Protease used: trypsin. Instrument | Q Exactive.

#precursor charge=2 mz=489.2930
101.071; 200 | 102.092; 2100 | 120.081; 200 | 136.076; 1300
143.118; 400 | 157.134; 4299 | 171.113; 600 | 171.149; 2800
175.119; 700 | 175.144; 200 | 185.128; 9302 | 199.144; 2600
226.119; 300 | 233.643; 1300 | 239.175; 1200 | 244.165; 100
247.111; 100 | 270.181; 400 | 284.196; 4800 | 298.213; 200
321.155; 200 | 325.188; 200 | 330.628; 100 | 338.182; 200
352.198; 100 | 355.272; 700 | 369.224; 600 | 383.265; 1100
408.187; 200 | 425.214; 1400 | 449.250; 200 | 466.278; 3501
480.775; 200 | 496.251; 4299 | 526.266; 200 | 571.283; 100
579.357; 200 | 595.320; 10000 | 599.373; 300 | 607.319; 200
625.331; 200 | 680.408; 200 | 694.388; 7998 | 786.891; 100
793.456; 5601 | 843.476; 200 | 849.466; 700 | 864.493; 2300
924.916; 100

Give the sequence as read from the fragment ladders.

Precursor: m/z 489.2930; charge: 2+; neutral mass: 976.571 Da.

y ions in order from the C-terminus, measured from water plus a proton (19.018):
y1 175.119: +156.101 = R
y2 338.182: +163.063 = Y
y3 425.214: +87.032 = S
y4 496.251: +71.037 = A
y5 595.320: +99.069 = V
y6 694.388: +99.068 = V
y7 793.456: +99.068 = V
y8 864.493: +71.037 = A
Last y -> MH+ (whole peptide): 113.09 = L/I

b series, reading in from the N-terminus, initial value a proton (1.007):
b2 185.128: +184.121 = perhaps A + L/I (order unknown)
b3 284.196: +99.068 = V
b4 383.265: +99.069 = V

The matching peptide is LAVVVASYR; 976.571 Da is its calculated mass. Caveat: nothing in these steps tells L from I.

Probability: 99%
Peak identities: 175.119 y1; 338.182 y2; 425.214 y3; 496.251 y4; 595.320 y5; 694.388 y6; 793.456 y7; 864.493 y8; 185.128 b2; 284.196 b3; 383.265 b4; 321.155 y2-NH3; 408.187 y3-NH3; 157.134 a2; 355.272 a4; 480.775 precursor-NH3 2+; 143.118 internal AV-CO; 171.113 internal AV; 171.149 internal VV-CO; 199.144 internal VV; 270.181 internal AVV; 298.213 internal VVV; 136.076 imm(Y)